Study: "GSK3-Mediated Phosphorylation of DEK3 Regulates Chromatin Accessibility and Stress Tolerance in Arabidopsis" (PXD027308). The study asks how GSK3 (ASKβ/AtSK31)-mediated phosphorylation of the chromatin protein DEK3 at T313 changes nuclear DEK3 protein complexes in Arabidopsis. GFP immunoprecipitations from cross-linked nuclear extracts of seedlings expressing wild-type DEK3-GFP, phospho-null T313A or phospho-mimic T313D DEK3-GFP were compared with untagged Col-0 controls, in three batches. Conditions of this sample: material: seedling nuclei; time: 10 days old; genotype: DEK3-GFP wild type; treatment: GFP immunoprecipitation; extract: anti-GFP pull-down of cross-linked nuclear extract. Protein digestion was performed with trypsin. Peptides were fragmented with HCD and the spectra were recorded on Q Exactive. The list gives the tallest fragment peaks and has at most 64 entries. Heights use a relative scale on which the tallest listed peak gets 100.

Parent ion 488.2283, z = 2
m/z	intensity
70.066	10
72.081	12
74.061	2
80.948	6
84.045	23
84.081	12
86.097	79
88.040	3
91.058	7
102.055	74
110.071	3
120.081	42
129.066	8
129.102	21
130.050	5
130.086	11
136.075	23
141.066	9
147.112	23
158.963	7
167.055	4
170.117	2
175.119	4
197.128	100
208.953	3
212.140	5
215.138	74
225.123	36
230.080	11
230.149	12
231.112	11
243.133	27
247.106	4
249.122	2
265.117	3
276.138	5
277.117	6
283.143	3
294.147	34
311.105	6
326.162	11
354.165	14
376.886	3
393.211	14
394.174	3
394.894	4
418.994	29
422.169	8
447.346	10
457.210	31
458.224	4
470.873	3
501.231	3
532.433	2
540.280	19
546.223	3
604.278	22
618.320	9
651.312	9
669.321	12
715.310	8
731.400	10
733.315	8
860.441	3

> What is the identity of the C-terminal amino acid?
K, that is, lysine.

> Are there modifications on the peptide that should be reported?
Yes, modified as follows: oxidation on M6.

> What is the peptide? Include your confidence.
{"ELEFYM(ox)K": "very high"}

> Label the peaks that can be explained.
84.05  imm E-H2O
84.08  imm K-NH3
86.10  imm L/I
102.06  a1
120.08  imm F
129.10  y1-H2O
130.09  y1-NH3
136.08  imm Y
147.11  y1
215.14  a2
225.12  b2-H2O
230.15  y2-CH4SO
243.13  b2
249.12  internal-EF-CO
276.14  y2-H2O
277.12  internal-EF
294.15  y2
311.11  internal-YM(ox)
354.17  b3-H2O
393.21  y3-CH4SO
457.21  y3
501.23  b4-H2O
540.28  y4-CH4SO
604.28  y4
669.32  y5-CH4SO
715.31  y5-H2O
733.32  y5

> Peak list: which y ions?
y1, y2, y3, y4 and y5.

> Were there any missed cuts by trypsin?
Zero missed sites.

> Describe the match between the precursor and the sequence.
The expected m/z is 488.2282, making the error +0.1 ppm.